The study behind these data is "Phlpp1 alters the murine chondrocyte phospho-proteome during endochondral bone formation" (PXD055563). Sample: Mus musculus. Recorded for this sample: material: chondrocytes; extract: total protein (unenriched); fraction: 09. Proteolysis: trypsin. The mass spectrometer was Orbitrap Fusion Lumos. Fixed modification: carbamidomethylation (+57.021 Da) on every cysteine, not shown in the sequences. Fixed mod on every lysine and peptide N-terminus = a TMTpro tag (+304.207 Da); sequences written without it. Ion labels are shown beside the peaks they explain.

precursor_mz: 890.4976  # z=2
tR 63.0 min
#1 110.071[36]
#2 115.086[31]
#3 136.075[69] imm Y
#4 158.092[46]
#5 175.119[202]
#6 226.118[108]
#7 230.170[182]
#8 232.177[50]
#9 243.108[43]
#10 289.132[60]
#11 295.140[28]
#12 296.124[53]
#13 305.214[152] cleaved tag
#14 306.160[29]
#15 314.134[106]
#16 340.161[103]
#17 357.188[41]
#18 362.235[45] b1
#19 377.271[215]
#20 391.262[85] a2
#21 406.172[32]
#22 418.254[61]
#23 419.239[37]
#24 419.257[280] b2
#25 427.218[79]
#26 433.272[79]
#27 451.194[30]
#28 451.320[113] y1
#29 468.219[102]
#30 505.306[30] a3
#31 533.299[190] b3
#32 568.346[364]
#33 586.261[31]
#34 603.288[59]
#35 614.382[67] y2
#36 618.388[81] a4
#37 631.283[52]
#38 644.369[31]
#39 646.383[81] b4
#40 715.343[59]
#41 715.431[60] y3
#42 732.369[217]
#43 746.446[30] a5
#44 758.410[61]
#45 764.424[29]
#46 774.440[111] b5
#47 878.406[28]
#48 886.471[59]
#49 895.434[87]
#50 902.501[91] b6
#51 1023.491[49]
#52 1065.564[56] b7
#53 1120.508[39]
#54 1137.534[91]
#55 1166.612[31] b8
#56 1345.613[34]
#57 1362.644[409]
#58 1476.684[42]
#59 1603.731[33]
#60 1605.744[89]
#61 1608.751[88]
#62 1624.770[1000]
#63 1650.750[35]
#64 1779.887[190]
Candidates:
* GGNIQQYTYK 99%
Theoretical neutral mass: 1778.9812 Da | Precursor mass error: -0.3 ppm | Share of listed intensity explained: 24% | Backbone bonds with an ion: 9 of 9 | Protein match: Proteoglycan 4 (Prg4, Q9JM99) | Location: 914-923 | Neutral mass: 1778.981 Da